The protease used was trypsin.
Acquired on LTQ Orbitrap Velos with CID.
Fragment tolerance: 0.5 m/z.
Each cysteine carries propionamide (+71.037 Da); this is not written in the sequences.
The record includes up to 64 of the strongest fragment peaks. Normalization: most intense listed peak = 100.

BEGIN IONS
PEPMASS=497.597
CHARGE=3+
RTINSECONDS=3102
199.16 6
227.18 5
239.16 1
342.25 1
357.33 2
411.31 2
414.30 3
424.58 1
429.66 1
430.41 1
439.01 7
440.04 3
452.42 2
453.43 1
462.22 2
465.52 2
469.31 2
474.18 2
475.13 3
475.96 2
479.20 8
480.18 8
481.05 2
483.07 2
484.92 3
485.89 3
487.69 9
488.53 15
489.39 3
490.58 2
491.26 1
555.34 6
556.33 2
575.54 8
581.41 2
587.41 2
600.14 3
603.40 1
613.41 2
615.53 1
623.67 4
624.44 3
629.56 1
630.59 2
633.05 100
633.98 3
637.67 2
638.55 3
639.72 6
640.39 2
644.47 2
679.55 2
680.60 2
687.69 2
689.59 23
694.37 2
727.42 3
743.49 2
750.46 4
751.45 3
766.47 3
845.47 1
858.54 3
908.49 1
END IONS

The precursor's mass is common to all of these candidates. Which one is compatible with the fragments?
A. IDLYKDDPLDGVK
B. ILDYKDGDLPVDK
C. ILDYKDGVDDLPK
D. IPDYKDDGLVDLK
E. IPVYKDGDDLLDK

C; ILDYKDGVDDLPK. Matched b and y ions by option: 9 for A, 9 for B, 12 for C, 8 for D and 5 for E.

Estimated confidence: 0.99
Ions assigned:
y11++: 633.05
y12++: 689.59
y10++: 575.54
a2: 199.16
y8: 858.54
y7: 743.49